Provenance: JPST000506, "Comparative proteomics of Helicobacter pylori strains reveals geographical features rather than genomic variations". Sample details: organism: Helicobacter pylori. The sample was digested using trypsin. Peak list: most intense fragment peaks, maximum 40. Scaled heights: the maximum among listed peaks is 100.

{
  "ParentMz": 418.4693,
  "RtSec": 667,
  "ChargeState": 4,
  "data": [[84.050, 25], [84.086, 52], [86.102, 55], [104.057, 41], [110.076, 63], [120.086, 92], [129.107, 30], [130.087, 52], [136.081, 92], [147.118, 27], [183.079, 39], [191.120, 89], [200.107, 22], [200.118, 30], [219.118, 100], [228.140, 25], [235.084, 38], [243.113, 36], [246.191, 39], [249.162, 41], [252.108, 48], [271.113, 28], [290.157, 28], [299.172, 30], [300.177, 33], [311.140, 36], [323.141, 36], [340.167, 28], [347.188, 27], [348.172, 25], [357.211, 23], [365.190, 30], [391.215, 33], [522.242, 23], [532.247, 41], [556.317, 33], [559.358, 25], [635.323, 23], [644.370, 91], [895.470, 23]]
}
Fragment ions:
y1 +K	147.118
y6	644.370
y7^2 +H	391.215
y8 +N	895.470
y8^3	299.172
b2 +AF	219.118
b3 +A	290.157
b5 +QN	532.247
y1-H2O	129.107
y1-NH3	130.087
y5-NH3	556.317
a2	191.120
imm. M	104.057
Likeliest peptide: AFAQNMLNHAQVQAK
Reliability: almost certain
Lower-ranked matches: nothing close
PTMs: none
Precursor error: +7.3 ppm
Bond coverage: 7 of 14
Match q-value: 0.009
Protein: SabA N-terminal extracellular adhesion domain-containing protein (C2R72_03030, A0A2T6VP62)
Residues: 275-289
Taxon: Helicobacter pylori
Order not fixed by the main ion series: A1-F2, Q4-N5, M6-L7, A10-A14